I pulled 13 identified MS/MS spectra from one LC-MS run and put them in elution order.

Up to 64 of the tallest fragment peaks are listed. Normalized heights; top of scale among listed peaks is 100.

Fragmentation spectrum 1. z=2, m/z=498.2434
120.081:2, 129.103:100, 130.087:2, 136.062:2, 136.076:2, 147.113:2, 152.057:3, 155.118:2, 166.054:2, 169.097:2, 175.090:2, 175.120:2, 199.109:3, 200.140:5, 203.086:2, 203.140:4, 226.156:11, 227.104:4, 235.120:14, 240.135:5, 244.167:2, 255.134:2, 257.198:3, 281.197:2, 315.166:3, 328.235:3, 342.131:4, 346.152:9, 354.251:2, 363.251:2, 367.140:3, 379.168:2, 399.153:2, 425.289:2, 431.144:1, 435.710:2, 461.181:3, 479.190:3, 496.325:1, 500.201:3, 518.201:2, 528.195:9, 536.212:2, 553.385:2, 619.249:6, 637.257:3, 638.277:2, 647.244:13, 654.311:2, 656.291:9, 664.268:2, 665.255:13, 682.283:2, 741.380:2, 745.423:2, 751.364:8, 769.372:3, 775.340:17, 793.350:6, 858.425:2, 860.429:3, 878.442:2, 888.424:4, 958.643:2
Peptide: HPEDGEKIA
Match confidence: 99%
Chemical formula: C42H66N12O16
Monoisotopic mass: 994.4720 Da
Bond coverage: 6 of 8
Protein match: Dedicator of cytokinesis protein 4 (DOCK4, Q8N1I0)
What each peak is:
203.140	y2
858.425	y8
235.120	b2
479.190	b4
536.212	b5
665.255	b6
793.350	b7
346.152	b3-H2O
461.181	b4-H2O
518.201	b5-H2O
647.244	b6-H2O
775.340	b7-H2O
888.424	b8-H2O
637.257	a6
315.166	int. GEK
342.131	int. PED
399.153	int. PEDG
431.144	int. EDGE
528.195	int. PEDGE
656.291	int. PEDGEK

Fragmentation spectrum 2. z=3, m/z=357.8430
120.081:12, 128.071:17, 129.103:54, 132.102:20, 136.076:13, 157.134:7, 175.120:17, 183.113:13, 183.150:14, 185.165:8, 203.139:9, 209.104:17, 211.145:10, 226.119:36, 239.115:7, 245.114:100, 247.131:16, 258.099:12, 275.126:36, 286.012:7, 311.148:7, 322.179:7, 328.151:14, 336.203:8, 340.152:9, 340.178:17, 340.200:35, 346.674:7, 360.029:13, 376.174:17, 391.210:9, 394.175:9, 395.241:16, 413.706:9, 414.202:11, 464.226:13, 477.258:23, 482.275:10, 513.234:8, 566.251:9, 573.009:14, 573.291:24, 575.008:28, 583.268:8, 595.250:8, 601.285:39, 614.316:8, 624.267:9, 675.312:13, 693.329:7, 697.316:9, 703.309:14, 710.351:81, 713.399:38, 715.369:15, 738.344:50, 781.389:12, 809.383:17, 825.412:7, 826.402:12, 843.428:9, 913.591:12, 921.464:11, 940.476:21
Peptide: MPQTHHHAL
Match confidence: 90%
Chemical formula: C46H70N16O12S
Monoisotopic mass: 1070.5080 Da
Bond coverage: 8 of 8
Protein match: HEAT repeat-containing protein 1 (HEATR1, Q9H583)
What each peak is:
132.102	y1
203.139	y2
340.200	y3
477.258	y4
614.316	y5
715.369	y6
843.428	y7
940.476	y8
825.412	y7-H2O
826.402	y7-NH3
413.706	y7-NH3++

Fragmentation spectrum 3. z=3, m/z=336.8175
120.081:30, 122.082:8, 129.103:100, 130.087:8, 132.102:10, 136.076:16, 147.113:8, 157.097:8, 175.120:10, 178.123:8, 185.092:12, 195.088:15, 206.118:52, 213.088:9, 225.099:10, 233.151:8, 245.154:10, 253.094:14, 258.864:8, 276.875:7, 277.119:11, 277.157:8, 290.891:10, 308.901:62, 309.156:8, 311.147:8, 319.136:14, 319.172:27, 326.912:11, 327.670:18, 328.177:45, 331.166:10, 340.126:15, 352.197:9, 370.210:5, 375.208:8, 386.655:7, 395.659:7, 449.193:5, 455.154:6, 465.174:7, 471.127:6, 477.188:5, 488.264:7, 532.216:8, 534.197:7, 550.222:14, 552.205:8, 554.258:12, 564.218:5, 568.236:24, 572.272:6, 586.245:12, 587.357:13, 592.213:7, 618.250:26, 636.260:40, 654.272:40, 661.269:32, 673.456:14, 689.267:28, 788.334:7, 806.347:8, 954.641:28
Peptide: SPDHSDHTL
Match confidence: 85%
Chemical formula: C41H61N13O17
Monoisotopic mass: 1007.4308 Da
Bond coverage: 5 of 8
Protein match: Tensin-3 (TNS3, Q68CZ2)
What each peak is:
132.102	y1
233.151	y2
370.210	y3
572.272	y5
185.092	b2
352.197	y3-H2O
554.258	y5-H2O
806.347	y7-H2O
157.097	a2

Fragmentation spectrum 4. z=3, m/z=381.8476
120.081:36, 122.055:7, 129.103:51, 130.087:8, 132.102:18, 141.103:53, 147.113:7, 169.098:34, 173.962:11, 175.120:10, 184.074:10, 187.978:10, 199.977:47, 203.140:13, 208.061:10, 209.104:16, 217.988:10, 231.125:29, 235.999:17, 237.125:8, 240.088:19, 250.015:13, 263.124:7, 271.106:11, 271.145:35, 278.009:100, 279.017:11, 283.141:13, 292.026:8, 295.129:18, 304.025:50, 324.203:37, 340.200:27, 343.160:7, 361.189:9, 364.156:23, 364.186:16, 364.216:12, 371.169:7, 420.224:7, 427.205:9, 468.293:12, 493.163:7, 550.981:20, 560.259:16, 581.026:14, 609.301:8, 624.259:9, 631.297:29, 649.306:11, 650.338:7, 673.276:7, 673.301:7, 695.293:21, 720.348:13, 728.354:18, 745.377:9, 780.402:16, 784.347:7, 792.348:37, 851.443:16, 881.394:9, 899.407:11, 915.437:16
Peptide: MPANM(+15.99)DKHAL
Match confidence: 90%
Chemical formula: C47H78N14O15S2
Monoisotopic mass: 1142.5213 Da
Bond coverage: 5 of 9
Protein match: Cytosolic purine 5'-nucleotidase (NT5C2, P49902)
What each peak is:
132.102	y1
203.140	y2
340.200	y3
468.293	y4
915.437	y8
780.402	y7-CH4SO
851.443	y8-CH4SO

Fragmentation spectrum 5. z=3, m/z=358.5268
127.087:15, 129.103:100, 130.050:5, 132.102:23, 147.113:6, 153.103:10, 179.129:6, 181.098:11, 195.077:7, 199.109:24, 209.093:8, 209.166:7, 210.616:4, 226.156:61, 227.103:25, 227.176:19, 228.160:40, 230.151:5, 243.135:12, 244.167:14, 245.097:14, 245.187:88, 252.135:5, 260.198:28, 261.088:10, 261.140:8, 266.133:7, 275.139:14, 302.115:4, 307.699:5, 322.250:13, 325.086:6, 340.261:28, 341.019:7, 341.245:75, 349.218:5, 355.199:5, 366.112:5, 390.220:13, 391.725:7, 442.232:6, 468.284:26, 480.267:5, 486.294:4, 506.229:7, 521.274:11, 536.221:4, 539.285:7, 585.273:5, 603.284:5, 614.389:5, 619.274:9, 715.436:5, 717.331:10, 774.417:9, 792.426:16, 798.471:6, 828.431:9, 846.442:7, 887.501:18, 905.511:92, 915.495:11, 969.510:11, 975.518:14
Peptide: NPM(+15.99)TKEPKL
Match confidence: 90%
Chemical formula: C46H80N12O15S
Monoisotopic mass: 1072.5587 Da
Bond coverage: 7 of 8
Protein match: UDP-glucose:glycoprotein glucosyltransferase 1 (UGGT1, Q9NYU2)
What each peak is:
132.102	y1
260.198	y2
179.129	y3++
486.294	y4
614.389	y5
307.699	y5++
715.436	y6
480.267	y8++
717.331	b6
468.284	y4-H2O
349.218	y6-H2O++
798.471	y7-CH4SO
195.077	b2-NH3

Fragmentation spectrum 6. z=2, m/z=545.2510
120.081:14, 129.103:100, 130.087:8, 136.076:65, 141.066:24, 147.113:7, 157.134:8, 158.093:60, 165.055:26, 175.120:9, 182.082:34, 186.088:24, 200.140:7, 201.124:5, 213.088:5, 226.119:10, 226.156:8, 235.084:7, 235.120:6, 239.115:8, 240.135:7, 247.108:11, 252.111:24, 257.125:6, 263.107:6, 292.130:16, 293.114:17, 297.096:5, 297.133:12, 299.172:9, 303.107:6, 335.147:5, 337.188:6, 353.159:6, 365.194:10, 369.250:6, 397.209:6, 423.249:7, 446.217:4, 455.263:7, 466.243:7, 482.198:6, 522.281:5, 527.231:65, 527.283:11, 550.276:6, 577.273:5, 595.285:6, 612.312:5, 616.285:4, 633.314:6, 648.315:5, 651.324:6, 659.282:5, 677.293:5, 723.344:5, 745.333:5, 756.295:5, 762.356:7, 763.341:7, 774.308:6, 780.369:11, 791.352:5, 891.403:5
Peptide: NALNHTEQY
Match confidence: 99%
Chemical formula: C46H68N14O17
Monoisotopic mass: 1088.4887 Da
Bond coverage: 7 of 8
Protein match: Xaa-Arg dipeptidase (PM20D2, Q8IYS1)
What each peak is:
182.082	y1
677.293	y5
186.088	b2
299.172	b3
550.276	b5
651.324	b6
780.369	b7
292.130	y2-H2O
293.114	y2-NH3
659.282	y5-H2O
774.308	y6-NH3
633.314	b6-H2O
762.356	b7-H2O
763.341	b7-NH3
891.403	b8-NH3
158.093	a2
522.281	a5
335.147	int. NHT-H2O
353.159	int. NHT
365.194	int. LNH
466.243	int. LNHT
482.198	int. NHTE
136.076	imm(Y)

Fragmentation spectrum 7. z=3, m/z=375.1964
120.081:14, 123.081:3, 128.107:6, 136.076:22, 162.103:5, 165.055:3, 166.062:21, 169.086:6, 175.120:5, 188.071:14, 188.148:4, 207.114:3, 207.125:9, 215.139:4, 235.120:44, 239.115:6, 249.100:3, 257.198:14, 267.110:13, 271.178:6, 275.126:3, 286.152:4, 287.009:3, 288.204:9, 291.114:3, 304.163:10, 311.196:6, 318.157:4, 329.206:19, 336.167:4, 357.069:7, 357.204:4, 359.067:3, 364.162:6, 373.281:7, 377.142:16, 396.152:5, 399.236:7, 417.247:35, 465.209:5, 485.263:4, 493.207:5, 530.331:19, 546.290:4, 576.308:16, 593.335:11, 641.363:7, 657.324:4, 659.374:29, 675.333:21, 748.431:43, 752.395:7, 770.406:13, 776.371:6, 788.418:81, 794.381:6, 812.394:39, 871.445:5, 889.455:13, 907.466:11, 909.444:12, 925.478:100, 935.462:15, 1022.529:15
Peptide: TPHEELERL
Match confidence: 99%
Chemical formula: C48H78N14O17
Monoisotopic mass: 1122.5669 Da
Bond coverage: 7 of 8
Protein match: Eukaryotic translation initiation factor 4E transporter (EIF4ENIF1, Q9NRA8)
What each peak is:
288.204	y2
417.247	y3
530.331	y4
659.374	y5
788.418	y6
925.478	y7
1022.529	y8
336.167	b3
465.209	b4
271.178	y2-NH3
399.236	y3-H2O
641.363	y5-H2O
770.406	y6-H2O
907.466	y7-H2O
318.157	b3-H2O
207.125	int. PH-CO
235.120	int. PH
239.115	int. HE-CO
249.100	int. HE-H2O
267.110	int. HE
286.152	int. ER
364.162	int. PHE
396.152	int. HEE
493.207	int. PHEE

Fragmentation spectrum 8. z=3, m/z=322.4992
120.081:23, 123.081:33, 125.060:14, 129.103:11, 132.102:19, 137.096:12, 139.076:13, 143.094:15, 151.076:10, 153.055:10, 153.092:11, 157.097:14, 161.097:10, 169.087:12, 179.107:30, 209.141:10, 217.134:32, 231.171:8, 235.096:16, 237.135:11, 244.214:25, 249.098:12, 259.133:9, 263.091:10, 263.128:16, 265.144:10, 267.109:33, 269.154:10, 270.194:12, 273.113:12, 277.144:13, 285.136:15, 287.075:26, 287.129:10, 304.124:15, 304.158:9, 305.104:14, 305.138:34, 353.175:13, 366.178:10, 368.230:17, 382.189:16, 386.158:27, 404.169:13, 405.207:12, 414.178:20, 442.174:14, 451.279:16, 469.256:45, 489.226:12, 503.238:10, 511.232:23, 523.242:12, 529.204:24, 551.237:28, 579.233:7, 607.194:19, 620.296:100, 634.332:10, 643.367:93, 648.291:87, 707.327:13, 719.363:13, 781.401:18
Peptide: SPFHEHVL
Match confidence: 90%
Chemical formula: C45H64N12O12
Monoisotopic mass: 964.4767 Da
Bond coverage: 5 of 7
Protein match: Hsp70-binding protein 1 (HSPBP1, Q9NZL4)
What each peak is:
132.102	y1
231.171	y2
368.230	y3
634.332	y5
781.401	y6
157.097	a2
120.081	imm(F)

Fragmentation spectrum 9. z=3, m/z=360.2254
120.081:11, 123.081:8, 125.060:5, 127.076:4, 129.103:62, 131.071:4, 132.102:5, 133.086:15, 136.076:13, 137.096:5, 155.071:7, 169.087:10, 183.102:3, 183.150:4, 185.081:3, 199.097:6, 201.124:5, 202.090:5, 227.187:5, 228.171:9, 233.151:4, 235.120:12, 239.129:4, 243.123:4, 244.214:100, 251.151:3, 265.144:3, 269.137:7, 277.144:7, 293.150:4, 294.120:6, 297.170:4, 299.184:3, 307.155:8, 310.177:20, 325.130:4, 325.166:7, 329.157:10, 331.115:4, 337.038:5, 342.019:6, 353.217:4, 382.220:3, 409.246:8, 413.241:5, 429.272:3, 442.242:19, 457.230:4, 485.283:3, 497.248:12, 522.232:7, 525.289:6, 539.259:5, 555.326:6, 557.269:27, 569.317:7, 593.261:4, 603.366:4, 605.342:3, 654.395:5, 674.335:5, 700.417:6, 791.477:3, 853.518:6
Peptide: KPHLEKLTL
Match confidence: 90%
Chemical formula: C50H87N13O13
Monoisotopic mass: 1077.6546 Da
Bond coverage: 5 of 8
Protein match: Tubulin polyglutamylase complex subunit 2 (TPGS2, Q68CL5)
What each peak is:
132.102	y1
233.151	y2
603.366	y5
853.518	y7
605.342	b5

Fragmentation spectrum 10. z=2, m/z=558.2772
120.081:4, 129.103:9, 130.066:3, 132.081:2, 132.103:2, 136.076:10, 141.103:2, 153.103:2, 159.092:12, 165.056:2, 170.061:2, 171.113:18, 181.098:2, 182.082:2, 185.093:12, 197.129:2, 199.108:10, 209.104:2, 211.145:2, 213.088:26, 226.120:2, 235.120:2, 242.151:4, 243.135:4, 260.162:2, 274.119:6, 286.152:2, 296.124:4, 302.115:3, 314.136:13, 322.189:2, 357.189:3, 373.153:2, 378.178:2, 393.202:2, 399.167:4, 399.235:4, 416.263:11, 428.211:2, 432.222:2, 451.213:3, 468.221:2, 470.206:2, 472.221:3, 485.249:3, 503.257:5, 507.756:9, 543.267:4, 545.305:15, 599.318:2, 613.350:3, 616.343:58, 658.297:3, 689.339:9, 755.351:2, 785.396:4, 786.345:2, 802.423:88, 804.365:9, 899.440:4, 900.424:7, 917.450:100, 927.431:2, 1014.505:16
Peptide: TPDWAERQL
Match confidence: 99%
Chemical formula: C49H74N14O16
Monoisotopic mass: 1114.5407 Da
Bond coverage: 8 of 8
Protein match: MHC class II transactivator (CIITA, P33076)
What each peak is:
132.103	y1
260.162	y2
416.263	y3
545.305	y4
616.343	y5
802.423	y6
917.450	y7
1014.505	y8
507.756	y8++
199.108	b2
314.136	b3
242.151	y2-H2O
243.135	y2-NH3
399.235	y3-NH3
599.318	y5-NH3
785.396	y6-NH3
393.202	y6-NH3++
899.440	y7-H2O
900.424	y7-NH3
181.098	b2-H2O
296.124	b3-H2O
171.113	a2
185.093	int. PD-CO
213.088	int. PD
274.119	int. DW-CO
286.152	int. ER
302.115	int. DW
357.189	int. AER
373.153	int. DWA
399.167	int. PDW
470.206	int. PDWA
485.249	int. AERQ
543.267	int. WAER
755.351	int. PDWAER
159.092	imm(W)

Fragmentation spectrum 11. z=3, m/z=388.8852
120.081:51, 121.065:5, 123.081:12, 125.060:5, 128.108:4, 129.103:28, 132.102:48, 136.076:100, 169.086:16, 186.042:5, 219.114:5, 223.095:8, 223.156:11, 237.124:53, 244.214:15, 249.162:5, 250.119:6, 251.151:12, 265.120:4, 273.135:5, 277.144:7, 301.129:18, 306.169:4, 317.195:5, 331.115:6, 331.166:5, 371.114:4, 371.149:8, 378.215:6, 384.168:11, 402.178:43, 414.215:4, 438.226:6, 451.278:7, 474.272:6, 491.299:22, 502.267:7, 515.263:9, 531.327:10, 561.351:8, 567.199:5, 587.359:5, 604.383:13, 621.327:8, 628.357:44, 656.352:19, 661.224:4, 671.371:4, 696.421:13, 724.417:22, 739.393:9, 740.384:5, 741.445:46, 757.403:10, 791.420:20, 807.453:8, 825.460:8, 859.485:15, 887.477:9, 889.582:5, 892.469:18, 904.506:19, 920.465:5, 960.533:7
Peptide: TYHIKNYII
Match confidence: 99%
Chemical formula: C56H85N13O14
Monoisotopic mass: 1163.6339 Da
Bond coverage: 6 of 8
Protein match: Serine/threonine-protein phosphatase 4 regulatory subunit 3A (PPP4R3A, Q6IN85)
What each peak is:
132.102	y1
265.120	b2
402.178	b3
515.263	b4
757.403	b6
920.465	b7
384.168	b3-H2O
739.393	b6-H2O
237.124	a2
892.469	a7
414.215	int. YHI
136.076	imm(Y)

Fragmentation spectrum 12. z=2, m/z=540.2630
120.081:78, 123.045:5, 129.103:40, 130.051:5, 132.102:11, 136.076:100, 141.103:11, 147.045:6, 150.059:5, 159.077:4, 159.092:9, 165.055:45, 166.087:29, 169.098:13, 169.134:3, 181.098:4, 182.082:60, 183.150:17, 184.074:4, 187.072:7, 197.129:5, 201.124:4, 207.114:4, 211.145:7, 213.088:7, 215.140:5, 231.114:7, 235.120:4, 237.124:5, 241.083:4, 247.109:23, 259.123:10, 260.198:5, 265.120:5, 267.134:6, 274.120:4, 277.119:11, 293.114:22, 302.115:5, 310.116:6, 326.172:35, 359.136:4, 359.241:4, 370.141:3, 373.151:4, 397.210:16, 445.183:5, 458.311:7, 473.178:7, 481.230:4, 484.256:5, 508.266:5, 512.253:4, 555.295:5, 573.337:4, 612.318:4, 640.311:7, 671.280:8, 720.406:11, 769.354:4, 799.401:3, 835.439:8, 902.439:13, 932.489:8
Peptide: M(+15.99)PDFDVARI
Match confidence: 99%
Chemical formula: C47H74N12O15S
Monoisotopic mass: 1078.5117 Da
Bond coverage: 7 of 8
Protein match: DNA-directed RNA polymerase II subunit RPB1 (POLR2A, P24928)
What each peak is:
132.102	y1
359.241	y3
458.311	y4
573.337	y5
720.406	y6
835.439	y7
932.489	y8
181.098	b2-CH4SO
508.266	parent-CH4SO++
120.081	imm(F)

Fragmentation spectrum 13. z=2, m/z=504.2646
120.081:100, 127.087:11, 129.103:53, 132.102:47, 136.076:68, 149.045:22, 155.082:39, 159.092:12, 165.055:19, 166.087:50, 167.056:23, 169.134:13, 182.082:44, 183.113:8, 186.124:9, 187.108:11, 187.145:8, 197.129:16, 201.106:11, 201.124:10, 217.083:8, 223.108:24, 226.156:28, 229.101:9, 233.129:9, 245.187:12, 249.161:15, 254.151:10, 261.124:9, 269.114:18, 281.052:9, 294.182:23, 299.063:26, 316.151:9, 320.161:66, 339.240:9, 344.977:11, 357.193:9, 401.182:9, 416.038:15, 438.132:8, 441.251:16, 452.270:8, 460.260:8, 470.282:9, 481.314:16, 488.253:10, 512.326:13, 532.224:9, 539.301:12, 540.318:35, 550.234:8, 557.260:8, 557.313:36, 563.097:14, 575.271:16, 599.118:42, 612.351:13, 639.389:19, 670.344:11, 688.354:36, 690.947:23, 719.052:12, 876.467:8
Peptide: MPYGTVNLL
Match confidence: 90%
Chemical formula: C46H74N10O13S
Monoisotopic mass: 1006.5158 Da
Bond coverage: 4 of 8
Protein match: ER degradation-enhancing alpha-mannosidase-like protein 2 (EDEM2, Q9BV94)
What each peak is:
132.102	y1
245.187	y2
229.101	b2
550.234	b5
532.224	b5-H2O
201.106	a2
136.076	imm(Y)
Likely also present: MPKISMPGF [z=2] - y1 166.087, y2 223.108, y3 320.161, b4 470.282, b5 557.313, b6 688.354, y8 876.467

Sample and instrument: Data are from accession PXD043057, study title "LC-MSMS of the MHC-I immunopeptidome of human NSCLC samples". The origin of the sample is Homo sapiens. Conditions of this sample: material: lung tumor tissue; clinical group: non-small cell lung carcinoma; extract: MHC class I immunoprecipitation (W6/32), eluted peptides. There was no protease digestion in this experiment. Mass spectrometer used: orbitrap.